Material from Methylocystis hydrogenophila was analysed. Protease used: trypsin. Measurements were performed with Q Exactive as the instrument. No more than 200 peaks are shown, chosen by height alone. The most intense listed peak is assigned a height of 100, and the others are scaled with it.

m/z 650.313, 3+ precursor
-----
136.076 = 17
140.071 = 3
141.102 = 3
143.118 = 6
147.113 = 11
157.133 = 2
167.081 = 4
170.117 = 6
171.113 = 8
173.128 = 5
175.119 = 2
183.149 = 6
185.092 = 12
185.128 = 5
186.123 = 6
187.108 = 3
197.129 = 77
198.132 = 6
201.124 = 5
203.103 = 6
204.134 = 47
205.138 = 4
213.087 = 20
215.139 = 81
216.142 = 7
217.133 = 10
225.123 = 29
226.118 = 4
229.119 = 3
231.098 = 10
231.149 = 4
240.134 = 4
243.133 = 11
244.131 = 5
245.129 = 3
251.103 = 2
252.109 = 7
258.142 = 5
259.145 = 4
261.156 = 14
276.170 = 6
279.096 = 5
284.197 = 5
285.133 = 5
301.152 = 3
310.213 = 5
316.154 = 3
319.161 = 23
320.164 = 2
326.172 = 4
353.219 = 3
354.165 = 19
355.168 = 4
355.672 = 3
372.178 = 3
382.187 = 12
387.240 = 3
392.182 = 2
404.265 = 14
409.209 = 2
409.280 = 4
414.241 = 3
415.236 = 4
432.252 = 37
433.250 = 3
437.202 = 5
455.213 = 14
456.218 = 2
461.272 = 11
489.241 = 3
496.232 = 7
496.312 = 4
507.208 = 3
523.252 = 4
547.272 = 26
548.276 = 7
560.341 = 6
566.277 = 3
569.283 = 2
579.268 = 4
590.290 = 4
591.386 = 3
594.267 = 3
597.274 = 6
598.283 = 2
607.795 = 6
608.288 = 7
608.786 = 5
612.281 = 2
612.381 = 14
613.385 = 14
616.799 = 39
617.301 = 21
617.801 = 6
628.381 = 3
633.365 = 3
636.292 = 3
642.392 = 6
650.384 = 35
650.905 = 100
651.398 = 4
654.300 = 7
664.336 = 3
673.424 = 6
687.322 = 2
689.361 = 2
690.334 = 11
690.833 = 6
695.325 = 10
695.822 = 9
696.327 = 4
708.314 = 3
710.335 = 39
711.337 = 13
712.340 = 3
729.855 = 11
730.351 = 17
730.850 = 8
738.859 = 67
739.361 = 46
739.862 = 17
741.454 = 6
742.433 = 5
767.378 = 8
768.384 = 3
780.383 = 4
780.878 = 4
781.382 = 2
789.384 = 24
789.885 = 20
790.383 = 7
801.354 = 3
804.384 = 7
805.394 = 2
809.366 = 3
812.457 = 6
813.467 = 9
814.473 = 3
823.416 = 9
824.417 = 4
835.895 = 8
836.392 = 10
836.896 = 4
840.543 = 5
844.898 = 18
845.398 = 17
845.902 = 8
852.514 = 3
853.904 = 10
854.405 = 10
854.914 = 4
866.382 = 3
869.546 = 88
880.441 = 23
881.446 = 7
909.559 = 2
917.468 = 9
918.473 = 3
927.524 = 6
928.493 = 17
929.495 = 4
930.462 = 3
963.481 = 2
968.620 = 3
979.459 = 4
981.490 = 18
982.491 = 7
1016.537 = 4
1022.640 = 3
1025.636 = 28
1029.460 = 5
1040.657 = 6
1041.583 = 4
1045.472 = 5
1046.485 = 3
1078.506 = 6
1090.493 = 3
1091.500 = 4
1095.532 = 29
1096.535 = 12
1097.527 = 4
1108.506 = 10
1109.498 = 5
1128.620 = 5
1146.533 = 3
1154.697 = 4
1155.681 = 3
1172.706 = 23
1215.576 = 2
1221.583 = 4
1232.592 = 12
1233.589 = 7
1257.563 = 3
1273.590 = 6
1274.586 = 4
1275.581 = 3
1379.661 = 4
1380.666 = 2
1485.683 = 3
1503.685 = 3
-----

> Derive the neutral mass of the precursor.
Applying (m/z − 1.00728) × 3 yields 1947.917 Da.

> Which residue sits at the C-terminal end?
Lysine, written K.

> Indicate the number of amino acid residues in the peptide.
17 residues.

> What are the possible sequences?
EIETPFHNTGLYDLDGK - near certain, 99%

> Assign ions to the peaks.
147.113 -> y1 +K | 204.134 -> y2 +G | 319.161 -> y3 +D | 547.272 -> y5 +DL | 710.335 -> y6 +Y | 823.416 -> y7 +L | 880.441 -> y8 +G | 981.490 -> y9 +T | 1095.532 -> y10 +N | 1232.592 -> y11 +H | 616.799 -> y11++ | 1379.661 -> y12 +F | 690.334 -> y12++ | 738.859 -> y13++ +P | 789.384 -> y14++ +T | 853.904 -> y15++ +E | 243.133 -> b2 +EI | 372.178 -> b3 +E | 186.123 -> y2-H2O | 187.108 -> y2-NH3 | 301.152 -> y3-H2O | 963.481 -> y9-H2O | 1078.506 -> y10-NH3 | 607.795 -> y11-H2O++ | 608.288 -> y11-NH3++ | 729.855 -> y13-H2O++ | 730.351 -> y13-NH3++ | 780.383 -> y14-H2O++ | 844.898 -> y15-H2O++ | 225.123 -> b2-H2O | 354.165 -> b3-H2O | 455.213 -> b4-H2O | 836.392 -> b7-H2O | 1108.506 -> b10-H2O | 1221.583 -> b11-H2O | 215.139 -> a2 | 143.118 -> GL-CO internal | 171.113 -> GL internal | 201.124 -> DL-CO internal | 203.103 -> ET-CO internal | 213.087 -> ET-H2O internal | 217.133 -> PF-CO internal | 229.119 -> DL internal | 231.098 -> ET internal | 245.129 -> PF internal | 251.103 -> YD-CO internal | 252.109 -> HN internal | 279.096 -> YD internal | 285.133 -> FH internal | 382.187 -> PFH internal | 392.182 -> LYD internal | 496.232 -> PFHN internal | 507.208 -> YDLD internal | 597.274 -> PFHNT internal | 654.300 -> PFHNTG internal | 136.076 -> imm(Y) | 205.138 -> y2 isotope | 216.142 -> a2 isotope | 320.164 -> y3 isotope | 355.168 -> b3-H2O isotope | 456.218 -> b4-H2O isotope | 548.276 -> y5 isotope | 598.283 -> PFHNT internal isotope | 608.786 -> y11-NH3++ isotope | 617.301 -> y11++ isotope | 617.801 -> y11++ 2nd isotope | 690.833 -> y12++ isotope | 711.337 -> y6 isotope | 712.340 -> y6 2nd isotope | 730.850 -> y13-NH3++ isotope | 739.361 -> y13++ isotope | 739.862 -> y13++ 2nd isotope | 780.878 -> y14-H2O++ isotope | 781.382 -> y14-H2O++ 2nd isotope | 789.885 -> y14++ isotope | 790.383 -> y14++ 2nd isotope | 824.417 -> y7 isotope | 845.398 -> y15-H2O++ isotope | 845.902 -> y15-H2O++ 2nd isotope | 854.405 -> y15++ isotope | 854.914 -> y15++ 2nd isotope | 881.446 -> y8 isotope | 982.491 -> y9 isotope | 1096.535 -> y10 isotope | 1233.589 -> y11 isotope | 1380.666 -> y12 isotope
Probable co-eluting peptide: KFGVPVLVSINK/2 at m/z 650.90, with 261.156 -> y2 | 276.170 -> b2 | 461.272 -> y4 | 560.341 -> y5 | 628.381 -> b6 | 673.424 -> y6 | 869.546 -> y8 | 968.620 -> y9 | 1025.636 -> y10 | 1040.657 -> b10 | 1154.697 -> b11 | 1172.706 -> y11